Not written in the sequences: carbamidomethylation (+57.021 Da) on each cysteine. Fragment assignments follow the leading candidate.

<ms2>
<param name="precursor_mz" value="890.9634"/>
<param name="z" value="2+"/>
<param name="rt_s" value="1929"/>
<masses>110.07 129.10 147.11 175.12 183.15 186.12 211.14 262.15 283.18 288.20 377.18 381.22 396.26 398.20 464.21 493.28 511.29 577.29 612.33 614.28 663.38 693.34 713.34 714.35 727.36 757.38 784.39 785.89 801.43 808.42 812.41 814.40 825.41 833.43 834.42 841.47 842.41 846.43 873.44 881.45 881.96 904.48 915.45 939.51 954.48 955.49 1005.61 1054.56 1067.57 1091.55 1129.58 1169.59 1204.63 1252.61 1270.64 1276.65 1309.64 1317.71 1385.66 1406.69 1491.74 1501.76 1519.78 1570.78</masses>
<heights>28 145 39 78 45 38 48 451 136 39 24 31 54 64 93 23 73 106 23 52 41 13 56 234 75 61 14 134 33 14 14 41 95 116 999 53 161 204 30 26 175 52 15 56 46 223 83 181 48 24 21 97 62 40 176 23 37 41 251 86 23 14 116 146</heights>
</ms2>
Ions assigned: 175.12 = y1 | 262.15 = y2 | 377.18 = y3 | 464.21 = y4 | 577.29 = y5 | 714.35 = y6 | 842.41 = y7 | 955.49 = y8 | 1054.56 = y9 | 1169.59 = y10 | 1270.64 = y11 | 1385.66 = y12 | 693.34 = y12^2 | 757.38 = y13^2 | 1570.78 = y14 | 785.89 = y14^2 | 834.42 = y15^2 | 211.14 = b2 | 396.26 = b4 | 511.29 = b5 | 612.33 = b6 | 727.36 = b7 | 939.51 = b9 | 1067.57 = b10 | 1204.63 = b11 | 1317.71 = b12 | 1519.78 = b14 | 825.41 = y15-H2O^2 | 493.28 = b5-H2O | 808.42 = b8-H2O | 1501.76 = b14-H2O | 183.15 = a2 | 881.96 = precursor-H2O^2 | 186.12 = internal GK | 283.18 = internal PGK | 398.20 = internal PGKD | 614.28 = internal PGKDTD | 110.07 = Imm-H
Candidates, best first: {"IPGKDTDVLQHLSDSR": 0.99}
Mods: none
Precursor error: +0.4 ppm
Intensity explained: 78%
Backbone bonds with an ion: 15 of 15
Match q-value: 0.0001
Protein match: Carnitine O-palmitoyltransferase 1, muscle isoform (CPT1B, Q92523)
Neutral mass: 1779.912 Da

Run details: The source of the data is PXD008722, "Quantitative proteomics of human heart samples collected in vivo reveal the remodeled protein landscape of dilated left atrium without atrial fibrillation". Derived from Homo sapiens. Recorded for this sample: material: right atrium biopsy; clinical group: mitral valve regurgitation; fraction: 12. enzyme=trypsin. Spectra from Q Exactive, fragmentation method HCD.